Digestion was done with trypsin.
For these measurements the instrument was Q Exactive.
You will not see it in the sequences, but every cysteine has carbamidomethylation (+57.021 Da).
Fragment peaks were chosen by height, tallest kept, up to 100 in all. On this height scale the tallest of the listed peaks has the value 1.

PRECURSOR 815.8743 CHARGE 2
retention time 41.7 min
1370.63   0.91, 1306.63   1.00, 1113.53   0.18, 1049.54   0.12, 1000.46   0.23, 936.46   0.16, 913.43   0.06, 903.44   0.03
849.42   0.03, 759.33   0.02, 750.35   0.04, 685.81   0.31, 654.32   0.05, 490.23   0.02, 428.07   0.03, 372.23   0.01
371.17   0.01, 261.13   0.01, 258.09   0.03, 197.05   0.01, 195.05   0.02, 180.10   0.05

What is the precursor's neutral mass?
It comes to 1629.734 Da, via (m/z − 1.00728) × 2.

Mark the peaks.
y5 = 490.23; y7 = 750.35; y8 = 913.43; y9 = 1000.46; y10 = 1113.53; y12 = 1370.63; y12++ = 685.81; y13++ = 759.33; b2 = 261.13; y8-CH4SO = 849.42; y10-CH4SO = 1049.54; int PC = 258.09; int PCL = 371.17

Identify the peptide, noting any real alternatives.
LM(ox)PCLSYLM(ox)GGSNR 99%

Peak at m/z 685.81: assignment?
The peak at m/z 685.81 is the ion y12++, which here means the last 12 residues (PCLSYLMGGSNR), charge 2+.

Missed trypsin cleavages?
Count: 0.